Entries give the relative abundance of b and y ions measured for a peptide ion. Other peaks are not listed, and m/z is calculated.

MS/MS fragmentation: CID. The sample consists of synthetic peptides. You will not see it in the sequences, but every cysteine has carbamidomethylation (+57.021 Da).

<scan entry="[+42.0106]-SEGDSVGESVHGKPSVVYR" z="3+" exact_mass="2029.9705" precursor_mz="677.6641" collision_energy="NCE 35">
<mz_array>259.092 316.114 360.706 424.753 431.141 453.264 518.173 521.793 536.319 563.736 571.327 592.247 614.844 617.241 623.351 656.294 707.875 720.404 757.410 800.926 803.305 858.439 886.950 890.337 905.520 951.471 1126.465 1183.486</mz_array>
<intensity_array>2.0 2.0 3.0 1.0 4.0 7.0 7.0 18.0 1.0 2.0 7.0 24.0 17.0 5.0 4.0 10.0 100.0 20.0 26.0 46.0 2.0 23.0 52.0 1.0 3.0 6.0 3.0 1.0</intensity_array>
<ann>"b2" "b3" "y6++" "y7++" "b4" "y8++" "b5" "y9++" "y4" "b11++" "y10++" "b12++" "y11++" "b6" "y5" "b13++" "y13++" "y6" "y14++" "y15++" "b8" "y16++" "y17++" "b9" "y8" "y18++" "b11" "b12"</ann>
</scan>

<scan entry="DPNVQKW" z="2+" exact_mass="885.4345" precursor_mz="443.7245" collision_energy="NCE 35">
<mz_array>205.097 213.087 327.130 333.192 337.685 341.680 386.211 426.198 461.251 554.257 560.319 674.362 682.352</mz_array>
<intensity_array>29.9 9.2 13.8 29.9 12.6 2.3 39.1 100.0 56.3 28.7 19.5 21.8 35.6</intensity_array>
<ann>"y1" "b2" "b3" "y2" "y5++" "b6++" "y6++" "b4" "y3" "b5" "y4" "y5" "b6"</ann>
</scan>

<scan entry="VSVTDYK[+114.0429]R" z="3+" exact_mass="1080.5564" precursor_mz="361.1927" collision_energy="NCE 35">
<mz_array>175.119 187.108 209.132 286.176 290.664 348.177 398.701 417.257 448.235 454.230 491.751 502.251 580.320 695.347 796.395</mz_array>
<intensity_array>5.0 26.0 1.0 3.0 27.0 4.0 37.0 7.0 100.0 6.0 77.0 8.0 4.0 8.0 7.0</intensity_array>
<ann>"y1" "b2" "y2++" "b3" "y3++" "y4++" "y5++" "y2" "y6++" "b7++" "y7++" "b5" "y3" "y4" "y5"</ann>
</scan>

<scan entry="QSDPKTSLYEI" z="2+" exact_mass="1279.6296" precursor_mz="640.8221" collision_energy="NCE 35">
<mz_array>216.098 261.145 331.125 424.208 429.222 475.763 510.753 533.277 537.292 556.273 575.275 576.793 624.324 725.372 857.436 950.519 1020.500 1065.546 1149.542 1152.578</mz_array>
<intensity_array>4.2 14.1 8.5 12.7 2.8 2.8 22.5 2.8 4.2 2.8 100.0 11.3 16.9 2.8 15.5 29.6 28.2 7.0 5.6 1.4</intensity_array>
<ann>"b2" "y2" "b3" "y3" "b8++" "y8++" "b9++" "y9++" "y4" "b5" "b10++" "y10++" "y5" "y6" "b8" "y8" "b9" "y9" "b10" "y10"</ann>
</scan>

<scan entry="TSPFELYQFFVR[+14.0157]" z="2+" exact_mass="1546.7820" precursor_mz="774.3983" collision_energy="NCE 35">
<mz_array>288.203 435.271 562.251 582.340 675.335 680.358 710.398 723.874 838.398 873.462 966.457 986.546 1113.525 1115.588 1260.594 1262.657 1359.662</mz_array>
<intensity_array>2.0 5.0 2.0 6.0 5.0 100.0 7.0 3.0 3.0 13.0 2.0 6.0 2.0 5.0 2.0 1.0 5.0</intensity_array>
<ann>"y2" "y3" "b5" "y4" "b6" "y10++" "y5" "y11++" "b7" "y6" "b8" "y7" "b9" "y8" "b10" "y9" "b11"</ann>
</scan>

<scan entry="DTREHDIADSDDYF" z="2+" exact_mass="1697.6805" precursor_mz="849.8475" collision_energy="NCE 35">
<mz_array>329.150 373.183 434.201 469.720 502.226 527.233 570.749 599.238 628.263 639.284 646.235 663.760 685.776 741.810 754.311 761.262 767.308 792.334 832.300 867.396 938.433 945.384 1053.460 1060.411 1140.492 1197.469 1255.519 1326.512 1370.546 1533.609</mz_array>
<intensity_array>4.0 2.0 2.0 4.0 3.0 10.0 4.0 2.0 25.0 14.0 6.0 1.0 79.0 4.0 27.0 3.0 100.0 42.0 24.0 30.0 23.0 6.0 31.0 2.0 5.0 3.0 8.0 2.0 11.0 1.0</intensity_array>
<ann>"y2" "b3" "b7++" "b8++" "b4" "b9++" "b10++" "y10++" "b11++" "b5" "y5" "y11++" "b12++" "y12++" "b6" "y6" "b13++" "y13++" "y7" "b7" "b8" "y8" "b9" "y9" "b10" "y10" "b11" "y11" "b12" "b13"</ann>
</scan>

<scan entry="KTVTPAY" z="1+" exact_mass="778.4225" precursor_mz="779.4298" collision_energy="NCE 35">
<mz_array>230.150 253.118 329.218 350.171 430.266 451.219 527.319 550.287 598.356 651.335</mz_array>
<intensity_array>3.0 6.0 5.0 70.0 100.0 50.0 4.0 3.0 56.0 10.0</intensity_array>
<ann>"b2" "y2" "b3" "y3" "b4" "y4" "b5" "y5" "b6" "y6"</ann>
</scan>

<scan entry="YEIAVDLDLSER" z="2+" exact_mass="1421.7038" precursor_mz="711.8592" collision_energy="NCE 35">
<mz_array>293.113 304.162 366.698 391.194 406.197 473.746 477.234 504.278 565.806 576.303 619.305 691.330 732.389 804.414 847.416 919.441 946.484 1017.521 1032.525 1119.557 1130.605 1248.599 1259.648</mz_array>
<intensity_array>46.0 7.0 1.0 25.0 23.0 1.0 28.0 12.0 16.0 40.0 34.0 17.0 18.0 13.0 100.0 15.0 61.0 58.0 15.0 7.0 56.0 3.0 2.0</intensity_array>
<ann>"b2" "y2" "y6++" "y3" "b3" "y8++" "b4" "y4" "y10++" "b5" "y5" "b6" "y6" "b7" "y7" "b8" "y8" "y9" "b9" "b10" "y10" "b11" "y11"</ann>
</scan>

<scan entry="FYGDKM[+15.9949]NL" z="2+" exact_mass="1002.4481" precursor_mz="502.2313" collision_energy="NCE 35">
<mz_array>246.145 311.139 347.165 368.160 393.180 428.697 436.684 483.187 521.275 611.282 636.302 693.324 758.318 856.387 872.361</mz_array>
<intensity_array>2.0 35.0 7.0 2.0 2.0 19.0 10.0 5.0 3.0 1.0 3.0 100.0 3.0 5.0 3.0</intensity_array>
<ann>"y2" "b2" "y6++" "b3" "y3" "y7++" "b7++" "b4" "y4" "b5" "y5" "y6" "b6" "y7" "b7"</ann>
</scan>

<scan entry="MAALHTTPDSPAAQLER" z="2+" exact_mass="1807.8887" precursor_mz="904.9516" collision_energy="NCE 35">
<mz_array>274.122 304.162 387.206 417.246 469.724 524.265 542.275 545.304 597.285 616.341 625.313 696.832 711.852 726.360 768.394 784.431 803.913 823.413 839.431 871.463 938.440 986.490 1025.472 1083.543 1184.591 1193.562 1264.599 1285.638 1392.658 1422.697 1505.742 1634.784</mz_array>
<intensity_array>2.0 1.0 1.0 3.0 1.0 16.0 3.0 2.0 2.0 3.0 15.0 4.0 28.0 25.0 8.0 10.0 8.0 2.0 3.0 58.0 25.0 5.0 4.0 100.0 45.0 2.0 3.0 48.0 5.0 10.0 1.0 4.0</intensity_array>
<ann>"b3" "y2" "b4" "y3" "b9++" "b5" "y10++" "y4" "b12++" "y5" "b6" "b14++" "y13++" "b7" "y14++" "y7" "y15++" "b8" "y16++" "y8" "b9" "y9" "b10" "y10" "y11" "b12" "b13" "y12" "b14" "y13" "b15" "b16"</ann>
</scan>

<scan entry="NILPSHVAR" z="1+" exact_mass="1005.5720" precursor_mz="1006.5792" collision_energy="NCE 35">
<mz_array>341.218 345.224 438.271 482.283 662.362 666.368 761.430 779.452 832.468 892.536</mz_array>
<intensity_array>10.0 6.0 5.0 16.0 29.0 47.0 100.0 16.0 75.0 7.0</intensity_array>
<ann>"b3" "y3" "b4" "y4" "b6" "y6" "b7" "y7" "b8" "y8"</ann>
</scan>